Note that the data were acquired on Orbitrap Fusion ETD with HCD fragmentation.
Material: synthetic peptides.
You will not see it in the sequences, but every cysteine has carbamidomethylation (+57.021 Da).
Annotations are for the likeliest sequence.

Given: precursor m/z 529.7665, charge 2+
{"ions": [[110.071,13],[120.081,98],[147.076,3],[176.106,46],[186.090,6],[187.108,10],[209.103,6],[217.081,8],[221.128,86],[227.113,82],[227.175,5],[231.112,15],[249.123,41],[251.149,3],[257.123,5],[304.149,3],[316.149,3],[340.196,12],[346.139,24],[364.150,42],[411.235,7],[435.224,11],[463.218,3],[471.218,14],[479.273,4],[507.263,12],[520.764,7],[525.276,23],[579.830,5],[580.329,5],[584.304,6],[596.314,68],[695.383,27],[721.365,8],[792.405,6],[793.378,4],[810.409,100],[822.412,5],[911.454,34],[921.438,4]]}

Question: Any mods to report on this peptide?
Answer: No, none.

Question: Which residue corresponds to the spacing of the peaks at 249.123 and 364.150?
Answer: The two peaks differ by 115.027; this matches aspartate (D), residue mass 115.027.

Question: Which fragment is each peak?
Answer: 227.113 [y2] | 340.196 [y3] | 411.235 [y4] | 525.276 [y5] | 596.314 [y6] | 695.383 [y7] | 810.409 [y8] | 911.454 [y9] | 249.123 [b2] | 364.150 [b3] | 463.218 [b4] | 209.103 [y2-H2O] | 792.405 [y8-H2O] | 793.378 [y8-NH3] | 231.112 [b2-H2O] | 346.139 [b3-H2O] | 221.128 [a2] | 435.224 [a4] | 520.764 [precursor-H2O++] | 217.081 [int. TD] | 251.149 [int. IH] | 257.123 [int. ANA] | 316.149 [int. TDV] | 110.071 [Imm-H] | 120.081 [Imm-F]

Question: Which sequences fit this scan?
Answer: FTDVANAIHA (prob. 99%)

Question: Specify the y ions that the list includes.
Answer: y2, y3, y4, y5, y6, y7, y8 and y9.